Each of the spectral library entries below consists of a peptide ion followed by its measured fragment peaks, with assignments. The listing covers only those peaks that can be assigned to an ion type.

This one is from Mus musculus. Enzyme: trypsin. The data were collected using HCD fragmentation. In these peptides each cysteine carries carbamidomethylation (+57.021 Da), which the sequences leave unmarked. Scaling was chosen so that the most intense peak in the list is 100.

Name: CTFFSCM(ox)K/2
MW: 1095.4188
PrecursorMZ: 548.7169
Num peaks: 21
120.081 100 imm F
129.102 54 y1-H2O
130.087 24 y1-NH3
133.043 39 a1
147.113 28 y1
230.150 11 y2-CH4SO
234.091 44 a2
244.075 26 b2-H2O
262.086 20 b2
294.148 15 y2
390.181 19 y3-CH4SO
391.143 16 b3-H2O
409.154 6 b3
454.179 8 y3
477.213 33 y4-CH4SO
541.212 20 y4
624.280 34 y5-CH4SO
688.280 17 y5
771.350 39 y6-CH4SO
835.348 12 y6
872.396 8 y7-CH4SO
Assignment confidence: 0.99

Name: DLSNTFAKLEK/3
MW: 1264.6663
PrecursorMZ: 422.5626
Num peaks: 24
102.055 3 imm E
120.081 23 imm F
129.102 44 y1-H2O
130.086 18 y1-NH3
147.113 25 y1
174.088 1 internal-SN-CO
200.140 9 internal-AK
201.123 100 a2
202.082 16 internal-SN
215.139 6 internal-LE-CO
221.128 9 internal-TF-CO
229.118 6 b2
243.134 2 internal-LE
249.123 3 internal-TF
258.145 6 y2-H2O
276.156 5 y2
285.119 3 internal-SNT-H2O
303.130 4 internal-SNT
371.228 2 y3-H2O
389.239 8 y3
517.334 6 y4
588.366 20 y5
735.439 9 y6
836.487 7 y7
Assignment confidence: 0.99